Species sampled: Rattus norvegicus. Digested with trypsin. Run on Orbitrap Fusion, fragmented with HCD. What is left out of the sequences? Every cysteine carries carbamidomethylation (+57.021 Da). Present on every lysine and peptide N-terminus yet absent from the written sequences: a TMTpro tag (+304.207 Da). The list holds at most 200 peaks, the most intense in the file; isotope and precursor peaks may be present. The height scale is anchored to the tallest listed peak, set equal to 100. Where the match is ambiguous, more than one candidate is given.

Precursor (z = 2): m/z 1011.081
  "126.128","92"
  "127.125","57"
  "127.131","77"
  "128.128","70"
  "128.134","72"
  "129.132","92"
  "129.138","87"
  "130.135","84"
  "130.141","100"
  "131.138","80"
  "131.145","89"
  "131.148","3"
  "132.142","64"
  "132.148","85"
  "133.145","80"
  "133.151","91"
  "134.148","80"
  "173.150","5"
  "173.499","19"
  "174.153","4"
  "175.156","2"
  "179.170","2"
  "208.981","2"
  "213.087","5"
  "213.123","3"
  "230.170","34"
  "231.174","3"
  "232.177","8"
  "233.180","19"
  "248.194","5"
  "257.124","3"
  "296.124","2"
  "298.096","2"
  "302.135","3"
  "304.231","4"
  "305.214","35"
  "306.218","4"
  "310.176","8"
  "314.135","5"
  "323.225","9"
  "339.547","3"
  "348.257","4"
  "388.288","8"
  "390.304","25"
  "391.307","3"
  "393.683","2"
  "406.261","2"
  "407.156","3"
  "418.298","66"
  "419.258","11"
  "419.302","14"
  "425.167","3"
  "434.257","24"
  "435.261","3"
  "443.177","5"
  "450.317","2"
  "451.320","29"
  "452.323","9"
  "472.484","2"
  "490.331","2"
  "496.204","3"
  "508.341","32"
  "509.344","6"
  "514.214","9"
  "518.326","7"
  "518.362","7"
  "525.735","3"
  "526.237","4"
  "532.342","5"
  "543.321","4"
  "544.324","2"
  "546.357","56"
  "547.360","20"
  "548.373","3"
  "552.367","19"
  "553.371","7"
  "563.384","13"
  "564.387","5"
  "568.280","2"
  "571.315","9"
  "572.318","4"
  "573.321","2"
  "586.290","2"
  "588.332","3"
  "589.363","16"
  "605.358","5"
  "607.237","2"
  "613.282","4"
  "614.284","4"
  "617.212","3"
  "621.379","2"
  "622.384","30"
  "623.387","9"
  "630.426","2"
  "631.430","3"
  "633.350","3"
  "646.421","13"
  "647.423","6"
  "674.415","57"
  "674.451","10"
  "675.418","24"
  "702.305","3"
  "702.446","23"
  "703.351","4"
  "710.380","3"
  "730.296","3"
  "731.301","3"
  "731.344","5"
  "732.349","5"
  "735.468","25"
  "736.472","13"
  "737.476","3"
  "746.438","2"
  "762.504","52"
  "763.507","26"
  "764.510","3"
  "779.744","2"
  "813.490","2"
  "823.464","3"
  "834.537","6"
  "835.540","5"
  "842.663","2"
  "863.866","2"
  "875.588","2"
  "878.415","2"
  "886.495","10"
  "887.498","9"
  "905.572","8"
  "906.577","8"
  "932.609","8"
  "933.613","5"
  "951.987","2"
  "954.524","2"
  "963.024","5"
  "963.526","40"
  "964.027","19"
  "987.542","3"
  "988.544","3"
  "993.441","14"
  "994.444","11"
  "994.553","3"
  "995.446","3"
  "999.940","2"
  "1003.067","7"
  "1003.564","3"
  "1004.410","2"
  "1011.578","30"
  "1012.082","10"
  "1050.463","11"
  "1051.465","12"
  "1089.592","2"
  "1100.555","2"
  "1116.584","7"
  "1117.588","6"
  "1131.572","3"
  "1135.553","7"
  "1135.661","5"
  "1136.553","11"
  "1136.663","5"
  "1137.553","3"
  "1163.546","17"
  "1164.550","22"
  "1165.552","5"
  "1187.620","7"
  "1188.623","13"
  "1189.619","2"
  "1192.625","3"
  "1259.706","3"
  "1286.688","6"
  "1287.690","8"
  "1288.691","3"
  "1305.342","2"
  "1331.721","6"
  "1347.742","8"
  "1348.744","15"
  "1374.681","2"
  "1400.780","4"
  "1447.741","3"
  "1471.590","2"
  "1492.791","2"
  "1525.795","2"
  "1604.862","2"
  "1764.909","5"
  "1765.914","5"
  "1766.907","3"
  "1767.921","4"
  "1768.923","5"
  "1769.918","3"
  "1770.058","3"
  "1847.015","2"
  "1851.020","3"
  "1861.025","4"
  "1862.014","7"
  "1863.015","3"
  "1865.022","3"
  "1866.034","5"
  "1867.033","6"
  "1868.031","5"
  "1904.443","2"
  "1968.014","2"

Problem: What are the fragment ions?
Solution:
130.141  reporter
129.132  reporter
126.128  reporter
133.151  reporter
131.145  reporter
129.138  reporter
132.148  reporter
130.135  reporter
131.138  reporter
134.148  reporter
133.145  reporter
127.131  reporter
128.134  reporter
128.128  reporter
418.298  b1
132.142  reporter
674.415  b3
127.125  reporter
546.357  b2
305.214  whole tag
508.341  y2
622.384  y3
451.320  y1
735.468  y4
390.304  a1
675.418  b3 iso1
547.360  b2 iso1
419.302  b1 iso1
736.472  y4 iso1
646.421  a3
886.495  b5
623.387  y3 iso1
514.214  internal PDTEA
452.323  y1 iso1
887.498  b5 iso1
1287.690  b9 iso1
905.572  y6
1347.742  y10
906.577  y6 iso1
1187.620  b8
1116.584  b7
518.362  a2
509.344  y2 iso1
647.423  a3 iso1
1286.688  b9
834.537  y5
1117.588  b7 iso1
443.177  internal PDTE
1135.661  y8
314.135  internal PDT
835.540  y5 iso1
1136.663  y8 iso1
605.358  y3-NH3
613.282  internal PDTEAV
306.218  whole tag iso1
988.544  b6 iso1
1288.691  b9 iso2
987.542  b6
391.307  a1 iso1
302.135  internal TEA
131.148  reporter
737.476  y4 iso2
296.124  internal PDT-H2O
490.331  y2-H2O

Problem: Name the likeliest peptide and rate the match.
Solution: LQQPDTEAVLNGK, 99%